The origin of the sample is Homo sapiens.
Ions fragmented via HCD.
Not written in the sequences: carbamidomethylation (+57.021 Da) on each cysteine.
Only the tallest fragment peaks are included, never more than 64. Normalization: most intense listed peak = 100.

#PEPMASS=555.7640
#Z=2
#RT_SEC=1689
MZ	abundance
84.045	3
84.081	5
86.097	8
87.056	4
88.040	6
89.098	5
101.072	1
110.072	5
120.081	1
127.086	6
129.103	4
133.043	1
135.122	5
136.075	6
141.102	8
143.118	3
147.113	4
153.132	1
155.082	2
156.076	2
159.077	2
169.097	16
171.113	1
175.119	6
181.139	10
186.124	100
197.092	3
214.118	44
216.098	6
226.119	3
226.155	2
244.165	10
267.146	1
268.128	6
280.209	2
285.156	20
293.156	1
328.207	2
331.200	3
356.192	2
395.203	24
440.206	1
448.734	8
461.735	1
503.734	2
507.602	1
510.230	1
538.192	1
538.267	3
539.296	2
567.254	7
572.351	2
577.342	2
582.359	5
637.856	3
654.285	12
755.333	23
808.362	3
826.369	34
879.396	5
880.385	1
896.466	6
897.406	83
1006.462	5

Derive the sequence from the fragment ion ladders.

The neutral mass calculated from the precursor m/z 555.7640 and charge 2+ is 1109.513 Da.

y ladder as read from the C-terminus, with water plus a proton (19.018) as the base:
y1 175.119: +156.101 = R
y3 395.203: +220.084 = a gap (could be G + Y, in either order)
y4 510.230: +115.027 = D
y5 567.254: +57.024 = G
y6 654.285: +87.031 = S
y7 755.333: +101.048 = T
y8 826.369: +71.036 = A
y9 897.406: +71.037 = A
Step from the last y ion to MH+: 213.11 = a gap (could be G + R, or N + V, in either order)

b series (read from the N-terminus; start 1.007, a proton):
b2 214.118: +213.111 = a gap (could be G + R, or N + V, in either order)
b3 285.156: +71.038 = A
b4 356.192: +71.036 = A

Putting the steps together: <gap 213.111>AATSGD<gap 220.084>R. This is not a full sequence.

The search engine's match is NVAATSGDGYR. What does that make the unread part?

213.111: NV, 213.111 by calculation
220.084: GY, 220.085 by calculation
The whole peptide comes to 1109.510 Da, against 1109.513 measured.

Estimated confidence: very high, 99%
Ions assigned: 175.12 y1; 395.20 y3; 510.23 y4; 567.25 y5; 654.29 y6; 755.33 y7; 826.37 y8; 897.41 y9; 214.12 b2; 285.16 b3; 356.19 b4; 808.36 y8-H2O; 879.40 y9-H2O; 880.39 y9-NH3; 197.09 b2-NH3; 267.15 b3-H2O; 268.13 b3-NH3; 87.06 a1; 186.12 a2; 143.12 VA-CO internal; 171.11 VA internal; 88.04 D immonium; 136.08 Y immonium